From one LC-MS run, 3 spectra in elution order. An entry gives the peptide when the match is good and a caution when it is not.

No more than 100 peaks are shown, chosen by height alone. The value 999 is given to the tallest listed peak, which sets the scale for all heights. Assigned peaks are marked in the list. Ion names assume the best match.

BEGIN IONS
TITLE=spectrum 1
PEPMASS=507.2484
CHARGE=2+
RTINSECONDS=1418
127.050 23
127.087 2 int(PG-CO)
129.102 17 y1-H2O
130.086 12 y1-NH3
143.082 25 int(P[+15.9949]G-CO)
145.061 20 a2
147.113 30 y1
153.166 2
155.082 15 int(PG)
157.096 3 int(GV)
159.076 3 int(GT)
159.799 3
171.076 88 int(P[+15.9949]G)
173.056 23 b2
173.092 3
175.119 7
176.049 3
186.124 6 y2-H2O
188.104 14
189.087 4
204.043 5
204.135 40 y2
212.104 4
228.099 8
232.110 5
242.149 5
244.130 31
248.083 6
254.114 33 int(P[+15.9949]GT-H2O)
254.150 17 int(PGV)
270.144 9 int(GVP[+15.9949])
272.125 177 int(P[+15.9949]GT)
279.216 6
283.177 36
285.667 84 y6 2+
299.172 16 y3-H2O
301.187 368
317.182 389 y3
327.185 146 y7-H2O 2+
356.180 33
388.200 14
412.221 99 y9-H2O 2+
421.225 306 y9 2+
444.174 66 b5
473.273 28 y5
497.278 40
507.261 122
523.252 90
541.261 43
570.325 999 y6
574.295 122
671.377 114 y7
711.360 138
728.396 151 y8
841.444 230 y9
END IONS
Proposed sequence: GDP[+15.9949]GTPGVP[+15.9949]GK
Certainty: fair, 70%
Alternatives: something else [speculative, 30%]
Observed mass: 1012.482 Da

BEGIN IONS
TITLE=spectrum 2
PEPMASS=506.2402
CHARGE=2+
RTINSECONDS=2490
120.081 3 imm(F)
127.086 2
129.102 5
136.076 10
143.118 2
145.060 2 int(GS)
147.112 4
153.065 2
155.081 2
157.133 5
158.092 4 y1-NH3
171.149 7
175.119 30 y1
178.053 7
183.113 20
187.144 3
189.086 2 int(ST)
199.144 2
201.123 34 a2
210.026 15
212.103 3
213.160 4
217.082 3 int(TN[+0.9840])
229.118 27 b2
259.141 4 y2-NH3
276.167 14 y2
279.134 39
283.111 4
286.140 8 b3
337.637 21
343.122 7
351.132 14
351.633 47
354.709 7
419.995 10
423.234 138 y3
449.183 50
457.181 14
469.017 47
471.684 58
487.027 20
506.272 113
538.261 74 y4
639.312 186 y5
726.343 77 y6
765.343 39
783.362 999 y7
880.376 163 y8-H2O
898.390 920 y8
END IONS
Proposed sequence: LDGSTN[+0.9840]FTR
Certainty: firm, 99%
Formula: C42H66N12O17
Monoisotopic mass: 1010.4669 Da
Precursor mass error: -1.0 ppm
Matched intensity: 82%
Observed mass: 1010.466 Da

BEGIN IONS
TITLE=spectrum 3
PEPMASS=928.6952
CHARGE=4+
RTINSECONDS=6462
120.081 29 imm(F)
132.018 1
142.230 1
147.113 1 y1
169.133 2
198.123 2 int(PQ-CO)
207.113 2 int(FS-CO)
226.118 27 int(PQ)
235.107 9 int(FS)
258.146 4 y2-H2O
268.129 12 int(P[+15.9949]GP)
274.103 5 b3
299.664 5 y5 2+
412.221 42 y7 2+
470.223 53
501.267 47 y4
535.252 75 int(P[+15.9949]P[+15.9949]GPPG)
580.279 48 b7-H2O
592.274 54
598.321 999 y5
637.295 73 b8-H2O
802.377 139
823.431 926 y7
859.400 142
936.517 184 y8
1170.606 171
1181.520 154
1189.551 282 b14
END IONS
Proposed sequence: TGDAGPVGP[+15.9949]P[+15.9949]GPPGP[+15.9949]P[+15.9949]GPPGPPSAGFDFSFLPQPPQEK
Certainty: speculative, 15%
Alternatives: TGDAGPVGP[+15.9949]PGPP[+15.9949]GP[+15.9949]P[+15.9949]GPPGPPSAGFDFSFLPQPPQEK [speculative, 15%]; something else [fair, 70%]
The peaks do not settle the modification site.
Observed mass: 3710.752 Da

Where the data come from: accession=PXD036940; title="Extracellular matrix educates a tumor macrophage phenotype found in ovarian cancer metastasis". Species: Homo sapiens. Decellularized tissue sections; ECM enriched, solubilized in 8 M urea, reduced, alkylated, Lys-C and trypsin digested; label-free nanoUPLC-MS/MS (Orbitrap), Mascot search. Conditions of this sample: clinical group: ovarian cancer metastasis; extract: ECM enrichment, urea solubilization, trypsin digest. Digestion was done with trypsin. The mass spectrometer was Q Exactive.